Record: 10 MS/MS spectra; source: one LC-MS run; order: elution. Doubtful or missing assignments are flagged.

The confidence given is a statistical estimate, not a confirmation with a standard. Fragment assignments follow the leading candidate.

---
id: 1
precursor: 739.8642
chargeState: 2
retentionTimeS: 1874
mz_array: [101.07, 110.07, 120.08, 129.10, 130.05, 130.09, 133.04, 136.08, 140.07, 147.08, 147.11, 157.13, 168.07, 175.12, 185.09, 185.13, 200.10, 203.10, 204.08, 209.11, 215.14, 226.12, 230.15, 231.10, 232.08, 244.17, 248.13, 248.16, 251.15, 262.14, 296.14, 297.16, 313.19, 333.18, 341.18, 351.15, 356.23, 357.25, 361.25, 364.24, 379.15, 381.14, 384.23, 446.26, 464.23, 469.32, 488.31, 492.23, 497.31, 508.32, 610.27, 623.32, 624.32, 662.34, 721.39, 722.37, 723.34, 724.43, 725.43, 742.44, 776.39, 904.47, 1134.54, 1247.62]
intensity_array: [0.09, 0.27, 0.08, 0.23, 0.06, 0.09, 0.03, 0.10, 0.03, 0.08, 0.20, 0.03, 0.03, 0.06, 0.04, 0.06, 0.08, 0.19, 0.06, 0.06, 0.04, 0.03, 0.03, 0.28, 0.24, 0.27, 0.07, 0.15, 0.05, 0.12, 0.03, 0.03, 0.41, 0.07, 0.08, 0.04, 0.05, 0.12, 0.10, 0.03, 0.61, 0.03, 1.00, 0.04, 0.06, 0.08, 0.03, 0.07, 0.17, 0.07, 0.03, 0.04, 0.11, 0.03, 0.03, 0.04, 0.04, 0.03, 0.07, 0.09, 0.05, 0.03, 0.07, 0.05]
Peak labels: 129.10 [y1-H2O]; 130.09 [y1-NH3]; 147.11 [y1]; 203.10 [a2]; 231.10 [b2]; 262.14 [y2]; 333.18 [y3]; 446.26 [y4]; 624.32 [y11²⁺]; 662.34 [y6]; 776.39 [y7]; 904.47 [y8]; 1134.54 [y10]; 1247.62 [y11]
Ranking:
#1 TELDDKNSELADK as its M+1 isotope - confident
Source protein: Slk19p (KER1, Q5ADT0)
Protein's organism: Candida albicans
Measured neutral mass: 1477.714 Da (M+1 peak)
Order not fixed by the main ion series: T1-E2, S8-E9

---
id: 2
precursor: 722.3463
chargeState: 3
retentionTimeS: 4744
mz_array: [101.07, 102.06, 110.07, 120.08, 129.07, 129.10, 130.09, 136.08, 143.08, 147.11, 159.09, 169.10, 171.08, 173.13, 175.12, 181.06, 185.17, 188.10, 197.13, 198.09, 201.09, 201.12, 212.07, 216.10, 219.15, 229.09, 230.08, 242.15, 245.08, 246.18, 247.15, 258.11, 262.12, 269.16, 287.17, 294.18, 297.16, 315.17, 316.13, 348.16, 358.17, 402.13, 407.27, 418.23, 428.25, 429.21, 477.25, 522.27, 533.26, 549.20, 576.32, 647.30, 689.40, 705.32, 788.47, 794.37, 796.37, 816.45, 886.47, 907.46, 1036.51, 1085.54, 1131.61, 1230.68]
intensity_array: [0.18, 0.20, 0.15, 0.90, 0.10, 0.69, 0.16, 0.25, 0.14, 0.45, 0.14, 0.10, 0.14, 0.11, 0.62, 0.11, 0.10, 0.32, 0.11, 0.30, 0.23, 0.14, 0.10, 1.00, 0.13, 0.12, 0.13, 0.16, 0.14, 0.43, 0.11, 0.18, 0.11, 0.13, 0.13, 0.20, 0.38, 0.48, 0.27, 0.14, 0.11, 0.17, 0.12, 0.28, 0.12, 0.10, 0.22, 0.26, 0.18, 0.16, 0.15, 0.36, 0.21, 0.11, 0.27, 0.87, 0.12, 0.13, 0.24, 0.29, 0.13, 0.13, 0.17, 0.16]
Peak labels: 101.07 [imm(Q)]; 102.06 [imm(E)]; 120.08 [imm(F)]; 129.10 [y1-H2O]; 130.09 [y1-NH3]; 147.11 [y1]; 173.13 [internal TV-CO]; 188.10 [a2]; 198.09 [b2-H2O]; 201.12 [internal TV]; 216.10 [b2]; 229.09 [internal NN]; 230.08 [internal ND]; 242.15 [internal LQ]; 245.08 [internal DE]; 246.18 [y2]; 262.12 [internal FN]; 287.17 [a3]; 297.16 [b3-H2O]; 315.17 [b3]; 402.13 [internal NDGD]; 418.23 [y4]; 428.25 [b4]; 533.26 [y5]; 647.30 [y6]; 794.37 [y7]; 907.46 [y8]; 1036.51 [y9]
Ranking:
#1 NTVLQNNNNDEIFNDGDVK as its M+2 isotope - fairly confident
Source protein: Trans-hexaprenyltranstransferase (CAALFM_CR00570WA, A0A1D8PRR4)
Protein's organism: Candida albicans
Measured neutral mass: 2164.017 Da (M+2 peak)
Order not fixed by the main ion series: N1-T2, Q5-D10, G16-D17

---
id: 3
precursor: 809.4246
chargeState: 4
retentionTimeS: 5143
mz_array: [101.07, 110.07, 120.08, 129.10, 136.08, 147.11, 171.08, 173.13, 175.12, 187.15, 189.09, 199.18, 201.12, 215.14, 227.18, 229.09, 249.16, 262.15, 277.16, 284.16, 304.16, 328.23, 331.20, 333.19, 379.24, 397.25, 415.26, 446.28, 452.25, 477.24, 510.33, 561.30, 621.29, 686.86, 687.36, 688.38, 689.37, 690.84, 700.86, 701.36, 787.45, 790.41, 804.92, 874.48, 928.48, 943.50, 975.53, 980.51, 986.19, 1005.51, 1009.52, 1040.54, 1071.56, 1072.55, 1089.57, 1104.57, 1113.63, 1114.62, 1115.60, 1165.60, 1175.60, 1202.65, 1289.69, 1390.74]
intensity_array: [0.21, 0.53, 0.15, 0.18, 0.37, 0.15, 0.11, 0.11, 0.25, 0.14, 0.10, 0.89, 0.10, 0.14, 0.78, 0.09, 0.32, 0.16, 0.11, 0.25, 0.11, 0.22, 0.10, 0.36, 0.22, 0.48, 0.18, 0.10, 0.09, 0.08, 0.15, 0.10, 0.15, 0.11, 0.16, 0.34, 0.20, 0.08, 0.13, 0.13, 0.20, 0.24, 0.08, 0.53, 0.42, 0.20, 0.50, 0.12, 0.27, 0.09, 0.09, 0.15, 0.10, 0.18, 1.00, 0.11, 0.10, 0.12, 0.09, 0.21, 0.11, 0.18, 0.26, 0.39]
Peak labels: 101.07 [imm(Q)]; 120.08 [imm(F)]; 136.08 [imm(Y)]; 175.12 [y1]; 249.16 [a2]; 277.16 [b2]; 304.16 [y2]; 452.25 [y7²⁺]; 561.30 [y4]; 689.37 [y5]; 790.41 [y6]; 943.50 [y23³⁺]; 986.19 [y24³⁺]; 1005.51 [b8]; 1009.52 [y16²⁺]; 1040.54 [y25³⁺]; 1165.60 [y9]
Ranking:
#1 LYQSIERDPILQTRPEQFDITQKEER as its M+2 isotope - fairly confident
Source protein: Acyl-coenzyme A oxidase (PXP2, Q5AJD6)
Protein's organism: Candida albicans
Measured neutral mass: 3233.669 Da (M+2 peak)
Order not fixed by the main ion series: S4-D8, P9-I10, L11-Q17, F18-D19, K23-E24

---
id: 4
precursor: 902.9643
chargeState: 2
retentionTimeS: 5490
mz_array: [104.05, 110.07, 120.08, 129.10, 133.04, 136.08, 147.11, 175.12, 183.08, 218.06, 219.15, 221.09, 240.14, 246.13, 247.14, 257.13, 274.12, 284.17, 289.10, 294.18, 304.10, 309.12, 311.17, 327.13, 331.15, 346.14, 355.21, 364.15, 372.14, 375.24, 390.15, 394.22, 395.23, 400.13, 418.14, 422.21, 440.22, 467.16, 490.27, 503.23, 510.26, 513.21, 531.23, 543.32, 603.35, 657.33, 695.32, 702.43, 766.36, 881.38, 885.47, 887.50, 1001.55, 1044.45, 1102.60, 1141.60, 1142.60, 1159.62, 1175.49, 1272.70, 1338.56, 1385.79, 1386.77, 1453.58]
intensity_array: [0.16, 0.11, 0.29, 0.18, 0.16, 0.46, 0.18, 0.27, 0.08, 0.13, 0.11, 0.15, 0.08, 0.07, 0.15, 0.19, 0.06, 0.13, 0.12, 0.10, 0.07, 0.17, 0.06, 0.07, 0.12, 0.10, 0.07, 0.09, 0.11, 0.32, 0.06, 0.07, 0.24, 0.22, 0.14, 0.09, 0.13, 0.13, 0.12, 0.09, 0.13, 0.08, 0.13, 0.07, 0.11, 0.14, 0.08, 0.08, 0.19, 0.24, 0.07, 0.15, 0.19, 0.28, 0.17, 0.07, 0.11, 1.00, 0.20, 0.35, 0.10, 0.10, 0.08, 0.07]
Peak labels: 133.04 [imm(C(cam))]; 175.12 [y1]; 183.08 [b2-H2O]; 289.10 [internal AGC(+57.02)]; 331.15 [internal GC(+57.02)L]; 375.24 [y3]; 390.15 [a4]; 400.13 [b4-H2O]; 418.14 [b4]; 490.27 [y4]; 503.23 [a5]; 513.21 [b5-H2O]; 531.23 [b5]; 603.35 [y5]; 702.43 [y6]; 887.50 [y8]; 1001.55 [y9]; 1102.60 [y10]; 1141.60 [y11-H2O]; 1142.60 [y11-H2O M+1]; 1159.62 [y11]; 1272.70 [y12]; 1385.79 [y13]
Ranking:
#1 EAGC(+57.02)LIGTNGQVIDSIR as its M+2 isotope - confident
Source protein: K Homology domain-containing protein (CAALFM_C603380WA, A0A1D8PQ55)
Protein's organism: Candida albicans
Measured neutral mass: 1803.914 Da (M+2 peak)
Order not fixed by the main ion series: E1-C4, G10-Q11, S15-I16

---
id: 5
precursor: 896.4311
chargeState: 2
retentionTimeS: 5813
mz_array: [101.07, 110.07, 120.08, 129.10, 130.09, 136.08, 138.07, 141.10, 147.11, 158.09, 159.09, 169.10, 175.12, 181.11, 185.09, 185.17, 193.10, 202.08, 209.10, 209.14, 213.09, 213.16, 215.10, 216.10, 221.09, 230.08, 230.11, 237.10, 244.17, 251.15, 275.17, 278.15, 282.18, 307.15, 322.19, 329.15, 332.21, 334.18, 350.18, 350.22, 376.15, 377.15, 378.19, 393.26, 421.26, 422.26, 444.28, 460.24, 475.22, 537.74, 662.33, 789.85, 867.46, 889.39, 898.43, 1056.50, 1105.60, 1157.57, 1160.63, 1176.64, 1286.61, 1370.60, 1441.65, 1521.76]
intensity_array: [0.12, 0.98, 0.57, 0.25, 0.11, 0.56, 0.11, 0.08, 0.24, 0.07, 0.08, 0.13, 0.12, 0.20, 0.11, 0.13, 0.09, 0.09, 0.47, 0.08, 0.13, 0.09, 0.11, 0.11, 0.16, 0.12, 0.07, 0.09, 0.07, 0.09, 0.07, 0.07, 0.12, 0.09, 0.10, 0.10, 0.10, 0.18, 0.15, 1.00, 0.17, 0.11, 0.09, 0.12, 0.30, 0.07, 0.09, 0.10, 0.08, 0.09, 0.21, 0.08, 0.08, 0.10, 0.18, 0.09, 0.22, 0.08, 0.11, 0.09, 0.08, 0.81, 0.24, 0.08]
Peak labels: 110.07 [imm(H)]; 120.08 [imm(F)]; 141.10 [internal AP-CO]; 158.09 [y1-NH3]; 169.10 [internal AP]; 175.12 [y1]; 181.11 [internal HA-CO]; 185.17 [a2]; 209.10 [internal HA]; 213.16 [b2]; 251.15 [internal LH]; 322.19 [internal LHA]; 332.21 [b3-H2O]; 350.22 [b3]; 393.26 [a4]; 421.26 [b4]; 460.24 [y4]; 662.33 [y6]; 789.85 [y14²⁺]; 1370.60 [y12]; 1441.65 [y13]
Ranking:
#1 VLHAPMSFMDTTPMGR as its M+1 isotope - fairly confident
Source protein: ATP-binding cassette transporter (YOR1, A0A1D8PIM2)
Protein's organism: Candida albicans
Measured neutral mass: 1790.848 Da (M+1 peak)
Order not fixed by the main ion series: V1-L2, P5-D10, P13-G15

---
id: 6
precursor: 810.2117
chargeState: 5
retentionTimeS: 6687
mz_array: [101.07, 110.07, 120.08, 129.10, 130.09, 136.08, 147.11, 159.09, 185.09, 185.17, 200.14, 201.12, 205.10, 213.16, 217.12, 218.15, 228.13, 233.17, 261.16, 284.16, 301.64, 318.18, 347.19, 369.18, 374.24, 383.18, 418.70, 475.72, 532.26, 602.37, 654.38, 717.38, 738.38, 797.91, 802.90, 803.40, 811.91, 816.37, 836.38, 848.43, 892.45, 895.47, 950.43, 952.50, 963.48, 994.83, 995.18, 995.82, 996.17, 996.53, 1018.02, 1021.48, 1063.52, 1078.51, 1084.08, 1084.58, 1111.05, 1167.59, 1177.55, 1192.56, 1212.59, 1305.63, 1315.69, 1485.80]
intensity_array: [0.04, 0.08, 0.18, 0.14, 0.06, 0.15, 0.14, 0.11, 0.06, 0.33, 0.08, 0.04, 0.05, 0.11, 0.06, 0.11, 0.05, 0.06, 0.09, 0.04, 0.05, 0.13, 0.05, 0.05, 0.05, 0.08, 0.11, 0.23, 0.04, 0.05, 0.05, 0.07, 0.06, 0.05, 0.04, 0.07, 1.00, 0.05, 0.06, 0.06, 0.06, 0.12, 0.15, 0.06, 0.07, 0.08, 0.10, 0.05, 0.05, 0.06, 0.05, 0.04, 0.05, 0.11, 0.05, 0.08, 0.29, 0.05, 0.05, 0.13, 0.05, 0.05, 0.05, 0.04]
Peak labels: 101.07 [imm(Q)]; 110.07 [imm(H)]; 129.10 [y1-H2O]; 130.09 [y1-NH3]; 136.08 [imm(Y)]; 147.11 [y1]; 159.09 [imm(W)]; 284.16 [internal PSV]; 301.64 [b6²⁺]; 383.18 [b7²⁺]; 418.70 [b8²⁺]; 475.72 [b9²⁺]; 532.26 [b10²⁺]; 836.38 [b8]; 950.43 [b9]; 1063.52 [b10]; 1084.08 [y19²⁺]; 1084.58 [y19²⁺ M+1]; 1315.69 [y11]; 1485.80 [y13]
Ranking:
#1 GHGHVNYANIPSVMYTHPEVAWVGLNEEQLKEQGIK as its M+2 isotope - fairly confident
Source protein: Dihydrolipoyl dehydrogenase (LPD1, Q59RQ6)
Protein's organism: Candida albicans
Measured neutral mass: 4046.022 Da (M+2 peak)
Order not fixed by the main ion series: G1-N6, P11-H17, P18-V23, G24-L25, N26-I35

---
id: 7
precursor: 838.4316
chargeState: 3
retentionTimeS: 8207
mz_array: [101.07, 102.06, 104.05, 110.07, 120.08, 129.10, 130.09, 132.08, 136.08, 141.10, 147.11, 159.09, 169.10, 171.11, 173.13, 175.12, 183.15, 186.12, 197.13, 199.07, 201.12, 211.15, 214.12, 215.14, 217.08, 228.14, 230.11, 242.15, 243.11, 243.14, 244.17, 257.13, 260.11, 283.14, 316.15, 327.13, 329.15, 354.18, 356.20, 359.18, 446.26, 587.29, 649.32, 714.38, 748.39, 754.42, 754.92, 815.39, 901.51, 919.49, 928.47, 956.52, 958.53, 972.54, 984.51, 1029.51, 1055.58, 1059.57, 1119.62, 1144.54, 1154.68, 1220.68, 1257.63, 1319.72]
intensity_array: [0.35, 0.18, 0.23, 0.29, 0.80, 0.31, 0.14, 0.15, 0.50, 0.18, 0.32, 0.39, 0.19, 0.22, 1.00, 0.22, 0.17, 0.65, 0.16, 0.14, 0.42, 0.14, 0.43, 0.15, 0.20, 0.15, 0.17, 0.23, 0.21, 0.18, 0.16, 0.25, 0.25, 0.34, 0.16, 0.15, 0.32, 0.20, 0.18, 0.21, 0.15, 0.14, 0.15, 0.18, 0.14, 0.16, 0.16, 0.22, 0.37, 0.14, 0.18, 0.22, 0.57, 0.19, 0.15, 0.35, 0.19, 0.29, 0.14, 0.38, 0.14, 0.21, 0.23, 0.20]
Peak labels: 101.07 [imm(Q)]; 102.06 [imm(E)]; 110.07 [imm(H)]; 173.13 [a2]; 175.12 [y1]; 201.12 [b2]; 316.15 [b3]; 356.20 [internal INQ]; 587.29 [y5]; 815.39 [y7]; 928.47 [y8]; 984.51 [y17²⁺]; 1029.51 [y9]; 1144.54 [y10]; 1257.63 [y11]
Ranking:
#1 SIDTQIEINQLIDTLNNHTSSR as its M+1 isotope - fairly confident
Source protein: ADF-H domain-containing protein (CAALFM_C206770WA, A0A1D8PHR2)
Protein's organism: Candida albicans
Measured neutral mass: 2512.273 Da (M+1 peak)
Order not fixed by the main ion series: S1-I2, T4-Q5, I6-L11, H18-S21

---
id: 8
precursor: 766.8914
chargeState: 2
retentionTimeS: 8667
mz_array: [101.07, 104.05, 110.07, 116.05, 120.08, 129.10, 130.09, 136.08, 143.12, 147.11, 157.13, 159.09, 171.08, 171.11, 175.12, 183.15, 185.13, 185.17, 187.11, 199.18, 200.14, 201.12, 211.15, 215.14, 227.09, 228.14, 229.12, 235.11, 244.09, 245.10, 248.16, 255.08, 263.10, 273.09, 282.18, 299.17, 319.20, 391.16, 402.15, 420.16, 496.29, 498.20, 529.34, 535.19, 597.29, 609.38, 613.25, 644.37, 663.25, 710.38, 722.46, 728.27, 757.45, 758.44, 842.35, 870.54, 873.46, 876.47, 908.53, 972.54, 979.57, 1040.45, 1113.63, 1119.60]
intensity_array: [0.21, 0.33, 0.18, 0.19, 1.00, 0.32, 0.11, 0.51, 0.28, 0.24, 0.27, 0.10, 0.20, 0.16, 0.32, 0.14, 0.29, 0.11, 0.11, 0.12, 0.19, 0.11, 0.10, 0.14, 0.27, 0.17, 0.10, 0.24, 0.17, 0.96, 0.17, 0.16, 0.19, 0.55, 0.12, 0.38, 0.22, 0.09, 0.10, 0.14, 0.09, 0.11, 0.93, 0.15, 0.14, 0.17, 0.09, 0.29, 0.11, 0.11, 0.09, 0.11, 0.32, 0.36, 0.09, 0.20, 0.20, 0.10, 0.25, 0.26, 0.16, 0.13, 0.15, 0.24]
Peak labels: none
Ranking: unknown
Measured neutral mass: 1531.768 Da

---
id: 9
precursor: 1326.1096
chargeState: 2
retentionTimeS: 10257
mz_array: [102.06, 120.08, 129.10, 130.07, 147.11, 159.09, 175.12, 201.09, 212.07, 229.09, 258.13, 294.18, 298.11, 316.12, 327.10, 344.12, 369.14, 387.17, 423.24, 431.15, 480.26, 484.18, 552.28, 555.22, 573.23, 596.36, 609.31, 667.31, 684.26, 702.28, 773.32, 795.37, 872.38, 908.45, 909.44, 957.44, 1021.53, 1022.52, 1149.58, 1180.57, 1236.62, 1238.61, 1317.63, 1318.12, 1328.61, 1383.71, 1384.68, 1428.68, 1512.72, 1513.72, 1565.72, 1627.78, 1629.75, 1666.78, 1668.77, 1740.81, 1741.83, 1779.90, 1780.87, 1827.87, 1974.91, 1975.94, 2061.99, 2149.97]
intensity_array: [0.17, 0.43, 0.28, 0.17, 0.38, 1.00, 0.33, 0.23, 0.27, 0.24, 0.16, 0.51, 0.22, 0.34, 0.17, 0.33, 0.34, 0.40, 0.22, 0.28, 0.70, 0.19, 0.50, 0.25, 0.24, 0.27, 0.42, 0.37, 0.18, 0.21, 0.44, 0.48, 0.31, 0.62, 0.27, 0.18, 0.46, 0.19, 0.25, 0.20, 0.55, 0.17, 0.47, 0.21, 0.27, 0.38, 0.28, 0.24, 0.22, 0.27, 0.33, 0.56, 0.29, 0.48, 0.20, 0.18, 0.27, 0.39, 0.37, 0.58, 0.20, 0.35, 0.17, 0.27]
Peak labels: 102.06 [imm(E)]; 120.08 [imm(F)]; 175.12 [y1]; 212.07 [b2-NH3]; 229.09 [b2]; 327.10 [b3-NH3]; 344.12 [b3]; 423.24 [y3]; 431.15 [b4]; 484.18 [b5-H2O]; 552.28 [y4]; 667.31 [y5]; 795.37 [y6]; 908.45 [y7]; 1021.53 [y8]; 1149.58 [y9]; 1236.62 [y10]; 1383.71 [y11]; 1512.72 [y12]; 1513.72 [y12 M+1]; 1627.78 [y13]; 1827.87 [y15]; 2061.99 [y17]
Ranking:
#1 NNDSASSFSIDEFSQLLQDETFR as its M+1 isotope - confident
Source protein: RNA-binding protein RMD9, mitochondrial (RMD9, Q5A2V2)
Protein's organism: Candida albicans
Measured neutral mass: 2650.205 Da (M+1 peak)
Order not fixed by the main ion series: A5-S6, S7-F8, S9-I10, T21-F22

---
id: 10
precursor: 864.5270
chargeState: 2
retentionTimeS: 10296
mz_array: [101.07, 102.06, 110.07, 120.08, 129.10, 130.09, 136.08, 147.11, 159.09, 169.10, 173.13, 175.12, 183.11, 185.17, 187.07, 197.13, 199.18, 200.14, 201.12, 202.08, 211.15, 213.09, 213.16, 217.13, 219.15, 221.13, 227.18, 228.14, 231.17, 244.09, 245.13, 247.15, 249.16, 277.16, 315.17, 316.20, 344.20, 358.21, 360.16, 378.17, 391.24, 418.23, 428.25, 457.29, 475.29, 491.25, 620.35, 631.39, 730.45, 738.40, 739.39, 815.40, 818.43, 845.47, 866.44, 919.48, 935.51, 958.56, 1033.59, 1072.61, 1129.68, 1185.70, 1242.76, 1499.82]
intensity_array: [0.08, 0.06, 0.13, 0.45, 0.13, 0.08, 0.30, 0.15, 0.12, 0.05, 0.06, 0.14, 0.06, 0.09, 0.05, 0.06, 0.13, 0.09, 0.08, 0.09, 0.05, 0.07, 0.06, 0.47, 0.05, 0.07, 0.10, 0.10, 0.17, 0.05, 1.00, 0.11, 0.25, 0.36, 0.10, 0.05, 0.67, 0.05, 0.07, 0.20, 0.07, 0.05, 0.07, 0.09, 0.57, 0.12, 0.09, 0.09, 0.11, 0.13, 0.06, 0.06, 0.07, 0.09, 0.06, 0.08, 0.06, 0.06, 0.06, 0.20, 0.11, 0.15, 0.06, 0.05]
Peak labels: 102.06 [imm(E)]; 175.12 [y1]; 199.18 [a2]; 227.18 [b2]; 428.25 [b4]; 631.39 [y5]; 730.45 [y6]; 845.47 [y7]; 958.56 [y8]; 1072.61 [y9]; 1185.70 [y10]; 1499.82 [y13]
Ranking:
#1 LLSNLLNLDVLETIR as its M+2 isotope - fairly confident
Source protein: Nucleoporin NUP188 (NUP188, A0A1D8PEL3)
Protein's organism: Candida albicans
Measured neutral mass: 1727.039 Da (M+2 peak)
Order not fixed by the main ion series: S3-N4, L11-I14

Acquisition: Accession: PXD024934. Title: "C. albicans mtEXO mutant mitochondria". The sample derives from Candida albicans. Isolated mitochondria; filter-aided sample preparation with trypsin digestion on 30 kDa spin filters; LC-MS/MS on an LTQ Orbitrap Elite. Recorded for this sample: material: isolated mitochondria; extract: FASP trypsin digest. Digestion protease: trypsin. Measured on LTQ Orbitrap Elite (HCD).